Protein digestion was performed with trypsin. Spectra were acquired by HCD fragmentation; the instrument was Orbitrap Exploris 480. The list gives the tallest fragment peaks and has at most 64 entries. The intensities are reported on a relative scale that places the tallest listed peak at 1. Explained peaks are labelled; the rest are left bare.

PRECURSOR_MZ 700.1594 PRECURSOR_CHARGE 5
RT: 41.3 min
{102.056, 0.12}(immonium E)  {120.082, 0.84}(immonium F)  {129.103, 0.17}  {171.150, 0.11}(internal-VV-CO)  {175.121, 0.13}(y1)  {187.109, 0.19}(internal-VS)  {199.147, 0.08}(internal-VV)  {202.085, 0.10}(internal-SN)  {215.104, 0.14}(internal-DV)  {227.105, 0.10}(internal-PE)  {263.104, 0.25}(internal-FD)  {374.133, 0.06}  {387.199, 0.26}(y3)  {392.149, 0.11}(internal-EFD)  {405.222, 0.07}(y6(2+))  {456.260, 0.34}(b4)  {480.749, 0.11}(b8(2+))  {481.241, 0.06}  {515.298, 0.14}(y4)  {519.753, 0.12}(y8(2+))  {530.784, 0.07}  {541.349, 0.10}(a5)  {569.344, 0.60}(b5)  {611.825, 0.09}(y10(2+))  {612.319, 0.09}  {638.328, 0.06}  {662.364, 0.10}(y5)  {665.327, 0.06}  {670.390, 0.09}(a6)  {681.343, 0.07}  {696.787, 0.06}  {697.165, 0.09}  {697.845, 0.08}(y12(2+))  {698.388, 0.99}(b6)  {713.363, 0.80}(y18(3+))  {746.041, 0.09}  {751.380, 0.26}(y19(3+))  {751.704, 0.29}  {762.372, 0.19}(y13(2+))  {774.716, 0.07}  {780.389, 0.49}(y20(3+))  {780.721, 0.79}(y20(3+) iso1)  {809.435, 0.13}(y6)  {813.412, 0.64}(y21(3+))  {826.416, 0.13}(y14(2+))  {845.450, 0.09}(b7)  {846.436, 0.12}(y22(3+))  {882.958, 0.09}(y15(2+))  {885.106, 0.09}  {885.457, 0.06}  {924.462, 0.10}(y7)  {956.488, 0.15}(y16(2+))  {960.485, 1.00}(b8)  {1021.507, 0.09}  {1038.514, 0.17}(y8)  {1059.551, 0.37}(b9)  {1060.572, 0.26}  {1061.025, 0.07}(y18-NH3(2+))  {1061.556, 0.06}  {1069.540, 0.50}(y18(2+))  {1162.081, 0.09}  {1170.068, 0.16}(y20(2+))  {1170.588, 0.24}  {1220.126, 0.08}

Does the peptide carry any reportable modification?
None.

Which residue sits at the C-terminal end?
Arginine, written R.

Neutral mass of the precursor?
The neutral mass is 3495.761 Da, from (m/z − 1.00728) × 5.

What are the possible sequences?
RGELIEFDVVSNPEFLKEGDAINDFFKPDR
Probability: 0.99